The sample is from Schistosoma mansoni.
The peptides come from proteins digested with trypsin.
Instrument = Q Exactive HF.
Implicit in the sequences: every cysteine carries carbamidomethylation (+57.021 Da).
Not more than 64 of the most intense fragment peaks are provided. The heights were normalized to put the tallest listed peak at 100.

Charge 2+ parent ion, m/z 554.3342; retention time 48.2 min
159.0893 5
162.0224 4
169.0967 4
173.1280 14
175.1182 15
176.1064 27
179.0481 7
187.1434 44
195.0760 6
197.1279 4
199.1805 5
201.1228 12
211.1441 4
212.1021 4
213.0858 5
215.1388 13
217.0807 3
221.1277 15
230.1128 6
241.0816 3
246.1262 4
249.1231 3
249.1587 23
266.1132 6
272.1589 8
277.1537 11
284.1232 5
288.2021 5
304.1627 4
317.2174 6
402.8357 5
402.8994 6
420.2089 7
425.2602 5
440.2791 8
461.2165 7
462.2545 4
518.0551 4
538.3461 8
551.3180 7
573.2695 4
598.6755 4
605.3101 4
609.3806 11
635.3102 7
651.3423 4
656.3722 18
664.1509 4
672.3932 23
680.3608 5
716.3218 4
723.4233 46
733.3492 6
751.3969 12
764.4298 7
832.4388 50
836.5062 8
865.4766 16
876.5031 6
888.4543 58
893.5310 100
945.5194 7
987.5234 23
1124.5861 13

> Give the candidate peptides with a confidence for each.
TLGINALHIR [very strong]

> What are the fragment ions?
- 175.1182: y1+
- 187.1434: a2+
- 197.1279: b2-H2O+
- 215.1388: b2+
- 272.1589: b3+
- 288.2021: y2+
- 425.2602: y3+
- 538.3461: y4+
- 609.3806: y5+
- 723.4233: y6+
- 836.5062: y7+
- 876.5031: y8-NH3+
- 893.5310: y8+
Likely interfering peptide: FTQETDNGPVHVHAEFSGLK/4 at m/z 554.02, with b2+ 249.1231, y3+ 317.2174, y5+ 551.3180, y6+ 680.3608, y7+ 751.3969, y8+ 888.4543, y9+ 987.5234, y10+ 1124.5861